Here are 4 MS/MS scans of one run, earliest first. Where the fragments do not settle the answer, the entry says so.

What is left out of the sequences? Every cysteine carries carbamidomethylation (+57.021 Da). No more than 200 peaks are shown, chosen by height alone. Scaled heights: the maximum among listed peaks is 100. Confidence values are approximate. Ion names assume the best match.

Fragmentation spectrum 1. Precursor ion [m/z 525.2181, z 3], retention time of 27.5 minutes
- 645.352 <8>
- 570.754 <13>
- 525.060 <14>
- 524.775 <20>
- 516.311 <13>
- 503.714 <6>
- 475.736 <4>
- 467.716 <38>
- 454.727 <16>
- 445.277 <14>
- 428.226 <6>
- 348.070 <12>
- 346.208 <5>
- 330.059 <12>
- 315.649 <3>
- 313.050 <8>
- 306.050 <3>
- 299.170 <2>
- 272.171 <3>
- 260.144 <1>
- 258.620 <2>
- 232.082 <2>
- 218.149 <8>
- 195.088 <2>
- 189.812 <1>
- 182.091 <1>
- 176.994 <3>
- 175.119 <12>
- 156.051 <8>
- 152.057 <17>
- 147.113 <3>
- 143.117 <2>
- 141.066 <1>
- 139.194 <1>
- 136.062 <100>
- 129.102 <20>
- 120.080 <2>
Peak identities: 147.11 [y1 +K] | 218.15 [y2 +A] | 346.21 [y3 +Q] | 445.28 [y4 +V] | 516.31 [y5 +A] | 645.35 [y6 +E] | 260.14 [b2 +KM] | 129.10 [y1-H2O]
Call: KMEES(ph)DEEAVQAK - 90%
Matched intensity: 19%

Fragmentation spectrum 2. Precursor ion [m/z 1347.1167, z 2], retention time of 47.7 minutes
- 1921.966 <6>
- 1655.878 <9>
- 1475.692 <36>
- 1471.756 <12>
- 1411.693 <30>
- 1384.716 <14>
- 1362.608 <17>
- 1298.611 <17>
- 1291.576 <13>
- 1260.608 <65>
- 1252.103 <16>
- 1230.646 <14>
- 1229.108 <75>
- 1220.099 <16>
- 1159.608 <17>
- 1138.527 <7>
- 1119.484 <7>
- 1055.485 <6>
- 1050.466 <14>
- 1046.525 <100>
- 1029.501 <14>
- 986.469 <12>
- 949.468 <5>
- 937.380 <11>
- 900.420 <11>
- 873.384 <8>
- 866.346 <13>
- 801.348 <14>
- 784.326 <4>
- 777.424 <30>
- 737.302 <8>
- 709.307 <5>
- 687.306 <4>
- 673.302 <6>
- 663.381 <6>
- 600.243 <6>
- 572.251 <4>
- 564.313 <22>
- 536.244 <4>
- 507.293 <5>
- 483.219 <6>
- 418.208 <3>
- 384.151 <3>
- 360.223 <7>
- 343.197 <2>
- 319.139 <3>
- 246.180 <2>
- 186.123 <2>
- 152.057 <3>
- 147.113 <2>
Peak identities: 147.11 [y1 +K] | 246.18 [y2 +V] | 360.22 [y4 +GG] | 507.29 [y5 +F] | 1029.50 [b8] | 1050.47 [b17 2+] | 343.20 [y4-NH3]
Call: LMYEHNLQRTACNM(ox)TYGSFGGVK - 75% or LM(ox)YEHNLQRTACNMTYGSFGGVK - 15%
Localization is not certain.

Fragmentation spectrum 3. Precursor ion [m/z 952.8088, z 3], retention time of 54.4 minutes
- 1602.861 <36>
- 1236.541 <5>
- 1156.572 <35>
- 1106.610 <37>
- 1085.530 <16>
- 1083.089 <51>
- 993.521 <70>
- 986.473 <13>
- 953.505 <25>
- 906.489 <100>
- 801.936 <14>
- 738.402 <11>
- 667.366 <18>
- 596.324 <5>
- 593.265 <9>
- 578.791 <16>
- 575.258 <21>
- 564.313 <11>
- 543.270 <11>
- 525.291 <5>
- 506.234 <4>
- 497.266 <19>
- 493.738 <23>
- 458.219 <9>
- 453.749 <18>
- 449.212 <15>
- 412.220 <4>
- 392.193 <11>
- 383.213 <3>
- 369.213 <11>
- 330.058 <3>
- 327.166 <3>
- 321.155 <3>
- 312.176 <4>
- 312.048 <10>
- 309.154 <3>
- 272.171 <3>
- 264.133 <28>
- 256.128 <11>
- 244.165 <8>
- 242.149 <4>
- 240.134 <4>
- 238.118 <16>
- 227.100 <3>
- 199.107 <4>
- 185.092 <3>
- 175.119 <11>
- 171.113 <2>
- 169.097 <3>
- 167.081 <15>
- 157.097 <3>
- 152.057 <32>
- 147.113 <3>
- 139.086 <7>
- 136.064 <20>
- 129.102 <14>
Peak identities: 175.12 [y1 +R] | 312.18 [y2 +H] | 383.21 [y3 +A] | 525.29 [y5 +AA] | 596.32 [y6 +A] | 667.37 [y7 +A] | 738.40 [y8 +A] | 906.49 [y10 +PA] | 453.75 [y10 2+] | 993.52 [y11 +S] | 497.27 [y11 2+] | 1106.61 [y12 +L] | 1602.86 [y17] | 801.94 [y17 2+] | 167.08 [b2-H3PO4] | 264.13 [b3-H3PO4] | 321.16 [b4-H3PO4] | 392.19 [b5-H3PO4] | 449.21 [b6-H3PO4] | 506.23 [b7-H3PO4] | 593.27 [b8-H3PO4] | 986.47 [b13-H3PO4] | 1085.53 [b14-H3PO4] | 1156.57 [b15-H3PO4] | 1236.54 [b15-H2O] | 157.10 [int. SP-CO] | 169.10 [int. AP] | 171.11 [int. AV] | 185.09 [int. SP] | 238.12 [int. APS-H2O] | 240.13 [int. PAA] | 242.15 [int. LQ] | 256.13 [int. APS] | 327.17 [int. APSA] | 369.21 [int. PSAL]
Call: S(ph)PPGAGGSPPGAAVAPSALQLSPAAAAAAAHR - 80% or SPPGAGGS(ph)PPGAAVAPSALQLSPAAAAAAAHR - 15%
Localization is not certain.

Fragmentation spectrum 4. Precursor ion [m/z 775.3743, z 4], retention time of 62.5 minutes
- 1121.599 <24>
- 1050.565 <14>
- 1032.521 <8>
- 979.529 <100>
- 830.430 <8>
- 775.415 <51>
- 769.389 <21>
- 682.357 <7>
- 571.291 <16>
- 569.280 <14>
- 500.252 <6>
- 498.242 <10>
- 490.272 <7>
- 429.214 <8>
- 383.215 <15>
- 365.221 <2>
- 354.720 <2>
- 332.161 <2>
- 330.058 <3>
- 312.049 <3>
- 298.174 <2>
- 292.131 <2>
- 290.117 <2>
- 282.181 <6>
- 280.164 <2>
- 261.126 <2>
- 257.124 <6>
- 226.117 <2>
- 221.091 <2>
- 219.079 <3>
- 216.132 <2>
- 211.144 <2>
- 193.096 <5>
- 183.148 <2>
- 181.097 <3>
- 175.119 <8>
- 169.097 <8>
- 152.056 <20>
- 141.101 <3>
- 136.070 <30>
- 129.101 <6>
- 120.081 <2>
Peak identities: 175.12 [y1 +R] | 383.22 [y3 +AH] | 498.24 [y4 +D] | 569.28 [y5 +A] | 682.36 [y6 +L] | 769.39 [y7 +S] | 979.53 [y9 +PL] | 490.27 [y9 2+] | 1050.57 [y10 +A] | 1121.60 [y11 +A] | 216.13 [b2 +SK] | 830.43 [y16-H2O 2+] | 1032.52 [b10-H3PO4] | 141.10 [int. PA-CO] | 169.10 [int. PA] | 183.15 [int. PL-CO] | 193.10 [int. GY-CO] | 211.14 [int. PL] | 219.08 [int. M(ox)A] | 221.09 [int. GY] | 226.12 [int. QP] | 257.12 [int. QQ] | 261.13 [int. LM(ox)] | 280.16 [int. PSL-H2O] | 282.18 [int. PAL] | 290.12 [int. M(ox)AA] | 298.17 [int. PSL] | 332.16 [int. ALM(ox)] | 429.21 [int. PALM(ox)] | 500.25 [int. PALM(ox)A] | 571.29 [int. PALM(ox)AA]
Call: SKS(ph)LS(ph)PSLLGYQQPALM(ox)AAPLSLADAHR - 30% or SKSLS(ph)PS(ph)LLGYQQPALM(ox)AAPLSLADAHR - 30% or SKS(ph)LSPS(ph)LLGYQQPALM(ox)AAPLSLADAHR - 10% or S(ph)KSLS(ph)PSLLGYQQPALM(ox)AAPLSLADAHR - 5%
Localization is not certain.

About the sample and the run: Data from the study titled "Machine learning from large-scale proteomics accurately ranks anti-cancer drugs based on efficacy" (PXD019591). The sample comes from Homo sapiens. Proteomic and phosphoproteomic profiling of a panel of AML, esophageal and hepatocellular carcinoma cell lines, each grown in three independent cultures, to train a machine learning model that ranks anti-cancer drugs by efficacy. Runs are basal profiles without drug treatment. Urea lysis, trypsin digestion, Oasis HLB desalting, TiO2 phosphopeptide enrichment; LC-MS/MS on Dionex UltiMate 3000 with Q Exactive Plus, 60 min gradient, data-dependent HCD acquisition. Sample details: material: cancer cell line. Digestion enzyme: trypsin. Source instrument: Q Exactive Plus.